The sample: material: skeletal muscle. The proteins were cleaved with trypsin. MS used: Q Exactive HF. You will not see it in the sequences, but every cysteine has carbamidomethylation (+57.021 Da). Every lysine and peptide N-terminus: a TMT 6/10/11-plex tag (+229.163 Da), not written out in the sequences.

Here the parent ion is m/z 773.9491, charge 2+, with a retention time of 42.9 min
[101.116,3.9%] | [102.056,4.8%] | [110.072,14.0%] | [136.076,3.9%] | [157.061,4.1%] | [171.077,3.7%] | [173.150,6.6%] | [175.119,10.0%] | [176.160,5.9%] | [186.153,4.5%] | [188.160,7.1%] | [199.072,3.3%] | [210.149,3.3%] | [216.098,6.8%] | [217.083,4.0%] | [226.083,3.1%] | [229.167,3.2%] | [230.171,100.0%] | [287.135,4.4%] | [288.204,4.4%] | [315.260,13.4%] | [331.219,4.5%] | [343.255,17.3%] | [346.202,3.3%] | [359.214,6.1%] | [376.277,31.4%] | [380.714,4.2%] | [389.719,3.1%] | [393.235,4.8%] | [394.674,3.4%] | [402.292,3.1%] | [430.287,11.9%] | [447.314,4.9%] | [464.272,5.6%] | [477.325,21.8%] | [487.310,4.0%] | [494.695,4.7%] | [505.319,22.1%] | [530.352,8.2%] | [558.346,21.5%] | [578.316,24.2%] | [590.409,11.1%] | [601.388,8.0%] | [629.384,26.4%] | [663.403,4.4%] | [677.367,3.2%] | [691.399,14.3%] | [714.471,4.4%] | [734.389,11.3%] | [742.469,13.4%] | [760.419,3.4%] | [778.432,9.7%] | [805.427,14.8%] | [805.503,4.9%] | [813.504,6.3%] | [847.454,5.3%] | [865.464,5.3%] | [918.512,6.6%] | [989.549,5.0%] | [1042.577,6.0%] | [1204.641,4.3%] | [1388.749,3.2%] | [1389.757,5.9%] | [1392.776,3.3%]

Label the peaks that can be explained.
y1 = 376.277, y2 = 505.319, y4 = 677.367, y5 = 734.389, y6 = 805.427, y7 = 918.512, y8 = 989.549, y10 = 1204.641, b1 = 343.255, b2 = 430.287, b3 = 558.346, b4 = 629.384, b5 = 742.469, b6 = 813.504, b9 = 1042.577, y2-H2O = 487.310, a1 = 315.260, a2 = 402.292, a3 = 530.352, a4 = 601.388, a5 = 714.471, internal SQA = 287.135, Imm-E = 102.056, intact tag = 230.171

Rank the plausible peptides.
LSQAIAGGDEK [almost certain, 99%]

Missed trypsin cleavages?
Missed sites: 0.